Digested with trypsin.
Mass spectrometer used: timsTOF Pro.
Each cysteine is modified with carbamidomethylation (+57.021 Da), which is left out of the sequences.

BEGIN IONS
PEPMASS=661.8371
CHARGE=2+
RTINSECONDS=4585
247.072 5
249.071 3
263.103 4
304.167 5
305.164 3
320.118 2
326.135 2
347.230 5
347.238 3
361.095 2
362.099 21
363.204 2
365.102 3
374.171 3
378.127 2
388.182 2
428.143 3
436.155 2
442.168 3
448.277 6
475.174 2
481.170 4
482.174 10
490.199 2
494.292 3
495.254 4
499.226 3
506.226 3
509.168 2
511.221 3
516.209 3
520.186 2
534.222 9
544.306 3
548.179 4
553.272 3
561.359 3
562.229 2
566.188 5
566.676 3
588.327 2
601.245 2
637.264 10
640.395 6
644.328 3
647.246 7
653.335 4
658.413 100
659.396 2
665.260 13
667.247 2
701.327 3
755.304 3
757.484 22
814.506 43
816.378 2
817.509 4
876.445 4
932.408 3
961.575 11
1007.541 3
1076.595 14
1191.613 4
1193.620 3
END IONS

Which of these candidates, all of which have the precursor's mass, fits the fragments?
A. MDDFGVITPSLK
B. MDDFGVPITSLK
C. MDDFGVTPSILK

Which one? B, MDDFGVPITSLK.

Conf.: 99%
Peaks accounted for: 247.072 b2, 263.103 int. DF, 304.167 int. FGV, 347.230 y3, 362.099 b3, 378.127 int. DDF, 448.277 y4, 509.168 b4, 548.179 b5-H2O, 561.359 y5, 566.188 b5, 637.264 a6, 640.395 y6-H2O, 647.246 b6-H2O, 653.335 p-NH3 2+, 658.413 y6, 665.260 b6, 757.484 y7, 814.506 y8, 961.575 y9, 1076.595 y10, 1191.613 y11